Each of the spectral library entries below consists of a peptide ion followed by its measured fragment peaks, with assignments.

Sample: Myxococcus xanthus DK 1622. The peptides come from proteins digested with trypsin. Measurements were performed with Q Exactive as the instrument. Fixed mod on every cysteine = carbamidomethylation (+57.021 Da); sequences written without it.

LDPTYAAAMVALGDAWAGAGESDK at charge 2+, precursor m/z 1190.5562
- Mz:171.112 ab:174 label:internal VA
- Mz:175.119 ab:165
- Mz:227.632 ab:155
- Mz:404.253 ab:148
- Mz:433.209 ab:193 label:internal PTYA
- Mz:504.243 ab:203 label:internal PTYAA
- Mz:535.237 ab:175 label:y5
- Mz:575.280 ab:198 label:internal PTYAAA
- Mz:606.277 ab:159 label:y6
- Mz:648.368 ab:422
- Mz:661.316 ab:178 label:b6
- Mz:663.293 ab:631 label:y7
- Mz:690.306 ab:166
- Mz:706.324 ab:173
- Mz:732.357 ab:362 label:b7
- Mz:734.329 ab:724 label:y8
- Mz:787.365 ab:146
- Mz:792.426 ab:620
- Mz:803.389 ab:475 label:b8
- Mz:805.377 ab:228
- Mz:905.511 ab:363
- Mz:920.404 ab:391 label:y9
- Mz:934.436 ab:164 label:b9
- Mz:976.547 ab:625
- Mz:991.450 ab:407 label:y10
- Mz:1075.622 ab:224
- Mz:1104.532 ab:162 label:b11
- Mz:1163.494 ab:912 label:y12
- Mz:1174.677 ab:159
- Mz:1275.719 ab:161
- Mz:1276.594 ab:556 label:y13
- Mz:1347.627 ab:1000 label:y14
- Mz:1446.687 ab:680 label:y15
- Mz:1461.796 ab:781
- Mz:1574.876 ab:149
- Mz:1575.872 ab:402
- Mz:1577.719 ab:532 label:y16
- Mz:1648.761 ab:232 label:y17
- Mz:1719.798 ab:400 label:y18
- Mz:1790.821 ab:181 label:y19
Confidence in the match: almost certain, 99%

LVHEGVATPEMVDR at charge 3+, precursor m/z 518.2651
- Mz:110.072 ab:354 label:imm(H)
- Mz:129.102 ab:162
- Mz:136.076 ab:81
- Mz:157.109 ab:113 label:y1-H2O
- Mz:175.119 ab:653 label:y1
- Mz:185.165 ab:140 label:a2
- Mz:189.087 ab:92
- Mz:199.108 ab:375 label:internal TP
- Mz:226.155 ab:85
- Mz:227.103 ab:406 label:internal PE
- Mz:267.109 ab:203 label:internal HE
- Mz:274.187 ab:333
- Mz:290.145 ab:99 label:y2
- Mz:323.668 ab:117
- Mz:350.218 ab:251 label:b3
- Mz:358.143 ab:87 label:internal PEM
- Mz:373.678 ab:780 label:y6^2+
- Mz:389.214 ab:325 label:y3
- Mz:395.207 ab:75
- Mz:410.215 ab:108
- Mz:423.199 ab:130 label:internal VHEG
- Mz:479.262 ab:137 label:b4
- Mz:494.232 ab:104
- Mz:520.255 ab:882 label:y4
- Mz:522.258 ab:208
- Mz:531.289 ab:201
- Mz:536.283 ab:224 label:b5
- Mz:577.271 ab:78
- Mz:607.358 ab:152 label:a6
- Mz:631.288 ab:171 label:y5-H2O
- Mz:635.350 ab:373 label:b6
- Mz:649.297 ab:656 label:y5
- Mz:687.378 ab:100
- Mz:706.388 ab:375 label:b7
- Mz:708.371 ab:85
- Mz:746.349 ab:1000 label:y6
- Mz:789.424 ab:149 label:b8-H2O
- Mz:807.438 ab:92 label:b8
- Mz:878.544 ab:84
- Mz:924.436 ab:140
Confidence in the match: almost certain, 99%